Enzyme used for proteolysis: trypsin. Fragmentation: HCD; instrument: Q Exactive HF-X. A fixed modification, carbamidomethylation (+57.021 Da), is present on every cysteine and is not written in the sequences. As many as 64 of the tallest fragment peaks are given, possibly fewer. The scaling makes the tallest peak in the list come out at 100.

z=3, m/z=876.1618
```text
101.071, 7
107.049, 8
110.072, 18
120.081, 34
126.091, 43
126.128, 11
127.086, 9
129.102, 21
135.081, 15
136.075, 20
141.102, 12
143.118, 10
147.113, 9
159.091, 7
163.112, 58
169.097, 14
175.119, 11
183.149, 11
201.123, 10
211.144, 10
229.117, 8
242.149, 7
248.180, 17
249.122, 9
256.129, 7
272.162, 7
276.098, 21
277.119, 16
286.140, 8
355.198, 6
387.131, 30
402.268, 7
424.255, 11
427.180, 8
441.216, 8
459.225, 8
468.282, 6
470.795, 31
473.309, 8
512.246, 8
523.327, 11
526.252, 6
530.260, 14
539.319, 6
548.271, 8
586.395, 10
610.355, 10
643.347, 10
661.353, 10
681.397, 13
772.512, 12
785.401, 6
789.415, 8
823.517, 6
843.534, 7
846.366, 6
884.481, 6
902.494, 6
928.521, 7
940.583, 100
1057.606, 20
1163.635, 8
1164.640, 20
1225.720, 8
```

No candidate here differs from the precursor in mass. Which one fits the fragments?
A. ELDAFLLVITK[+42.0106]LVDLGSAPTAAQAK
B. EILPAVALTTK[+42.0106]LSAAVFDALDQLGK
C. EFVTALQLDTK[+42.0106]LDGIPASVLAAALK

C. b and y ion matches: 1 for A, 1 for B and 13 for C.

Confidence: 0.99
Identified fragments:
940.583: y10
126.091: K(ac)-NH3 immonium
120.081: F immonium
470.795: y10++
129.102: y1-H2O
277.119: b2
530.260: b5-H2O
143.118: K(ac) immonium
661.353: b6
643.347: b6-H2O
586.395: y6
249.122: a2
147.113: y1
789.415: b7
548.271: b5
473.309: y5
286.140: LDG internal
459.225: b4-H2O
1225.720: y13
402.268: y4
272.162: VTA internal
843.534: y9
101.071: Q immonium
256.129: PAS internal
902.494: b8
884.481: b8-H2O
468.282: PASVL internal
539.319: PASVLA internal
355.198: PASV internal